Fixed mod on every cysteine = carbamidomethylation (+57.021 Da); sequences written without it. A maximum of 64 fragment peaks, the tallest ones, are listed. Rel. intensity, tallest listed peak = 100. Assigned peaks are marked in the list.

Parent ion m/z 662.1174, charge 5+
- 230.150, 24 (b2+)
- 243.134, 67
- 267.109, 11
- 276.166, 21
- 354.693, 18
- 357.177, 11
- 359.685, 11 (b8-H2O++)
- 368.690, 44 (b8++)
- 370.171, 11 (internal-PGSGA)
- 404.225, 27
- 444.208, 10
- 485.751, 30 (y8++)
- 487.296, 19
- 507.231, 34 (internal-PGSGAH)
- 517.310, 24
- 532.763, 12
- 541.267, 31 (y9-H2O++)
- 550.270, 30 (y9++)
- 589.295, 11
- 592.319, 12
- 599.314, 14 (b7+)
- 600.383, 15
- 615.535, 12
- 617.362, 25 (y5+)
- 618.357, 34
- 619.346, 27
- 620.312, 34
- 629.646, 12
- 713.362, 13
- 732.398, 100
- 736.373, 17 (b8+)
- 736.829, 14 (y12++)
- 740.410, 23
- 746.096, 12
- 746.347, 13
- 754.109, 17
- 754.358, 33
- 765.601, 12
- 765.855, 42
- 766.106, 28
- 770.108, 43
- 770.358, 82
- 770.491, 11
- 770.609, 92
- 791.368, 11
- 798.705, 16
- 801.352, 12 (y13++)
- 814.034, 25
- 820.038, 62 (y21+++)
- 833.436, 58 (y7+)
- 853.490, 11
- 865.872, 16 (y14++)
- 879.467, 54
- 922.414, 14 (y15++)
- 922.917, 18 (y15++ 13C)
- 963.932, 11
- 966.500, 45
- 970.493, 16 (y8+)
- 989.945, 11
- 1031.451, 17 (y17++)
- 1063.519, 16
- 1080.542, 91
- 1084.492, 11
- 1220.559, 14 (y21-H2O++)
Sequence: KTPGSGAHLPNGKAM(ox)LEEEEDEHTDETLVR
Assignment confidence: probable
Runners-up: none close
Mods: oxidation on M15 | Chemical formula: C137H220N40O53S | Cleavages seen: 13 of 29 | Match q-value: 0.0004 | Measured neutral mass: 3305.551 Da

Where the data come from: Species in the dataset: Homo sapiens and Doryteuthis pealeii. Proteolysis was carried out with trypsin. How were the spectra acquired? On Orbitrap Exploris 480, using HCD.